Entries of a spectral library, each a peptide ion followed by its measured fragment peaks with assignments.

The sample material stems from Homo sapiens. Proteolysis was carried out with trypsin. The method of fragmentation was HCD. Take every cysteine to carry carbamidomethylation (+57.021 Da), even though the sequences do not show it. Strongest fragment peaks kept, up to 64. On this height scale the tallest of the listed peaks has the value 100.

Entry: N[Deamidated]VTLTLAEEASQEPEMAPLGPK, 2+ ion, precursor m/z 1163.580
187.108=2 [a2]
187.144=2 [TL-CO internal]
197.129=3 [TL-H2O internal]
215.139=3 [TL internal]
244.165=9 [y2]
298.139=10 [b3-H2O]
298.174=7 [TLT-H2O internal]
301.186=30 [y3]
316.148=9 [b3]
316.184=3 [TLT internal]
407.023=3
407.069=3
410.239=3
411.224=11 [b4-H2O]
414.271=3 [y4]
482.301=3
485.266=3
494.261=13
500.307=2
511.324=100 [y5]
512.256=15
512.335=26
513.267=3
529.300=4
530.281=13 [b5]
582.360=30 [y6]
607.339=15
611.310=3
624.370=3
625.360=19 [b6-H2O]
643.365=10 [b6]
653.639=2
678.388=3
696.398=16 [b7-H2O]
713.403=11 [y7]
714.401=17 [b7]
740.370=3
825.427=13 [b8-H2O]
843.443=10 [b8]
912.437=3
921.430=2
936.461=3
939.494=99 [y9]
953.462=2
954.476=9 [b9-H2O]
956.424=2
972.487=11 [b9]
1025.498=3
1043.522=5 [b10]
1050.525=10 [y10-H2O]
1068.536=49 [y10]
1112.548=3 [b11-H2O]
1179.571=9 [y11-NH3]
1196.599=15 [y11]
1283.626=35 [y12]
1354.669=27 [y13]
1369.661=3
1483.708=12 [y14]
1484.717=13 [b14]
1485.696=3
1612.756=12 [y15]
1683.781=12 [y16]
1684.806=12
1796.890=3
Posterior probability: 0.99

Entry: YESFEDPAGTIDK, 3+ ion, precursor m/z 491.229
102.056=55 [Imm-E]
104.053=9
110.072=29
120.082=82 [Imm-F]
128.071=8
129.103=89 [y1-H2O]
130.050=12
130.066=45
130.087=63 [y1-NH3]
136.076=100 [Imm-Y]
141.103=10 [PA-CO internal]
143.119=8
147.113=77 [y1]
159.077=8 [GT internal]
159.092=24
169.098=7 [PA internal]
170.062=9
171.076=8
173.129=11
185.093=8 [DP-CO internal]
187.073=8
187.108=20
187.145=62 [TI-CO internal]
189.087=32 [ES-CO internal]
197.129=10 [TI-H2O internal]
199.072=8 [ES-H2O internal]
199.181=8
201.124=38
202.108=17
207.113=31 [SF-CO internal]
213.088=65 [DP internal]
215.140=19 [TI internal]
217.082=31 [ES internal]
218.150=10
235.108=39 [SF internal]
241.082=8
244.130=7 [y2-H2O]
247.075=9
261.156=11
262.140=29 [y2]
265.120=34 [a2]
277.119=9 [FE internal]
293.113=35 [b2]
318.087=9
326.172=22
351.197=37 [y7^2+]
362.135=7 [b3-H2O]
375.225=11 [y3]
380.147=22 [b3]
384.736=22
391.743=67
479.178=7 [SFED internal]
485.280=7
533.295=66 [y5]
539.256=11
556.258=21
583.215=8
604.335=41 [y6]
700.879=11
701.381=57 [y7]
747.879=7
765.407=43
771.283=22 [b6]
803.425=8
Posterior probability: 0.99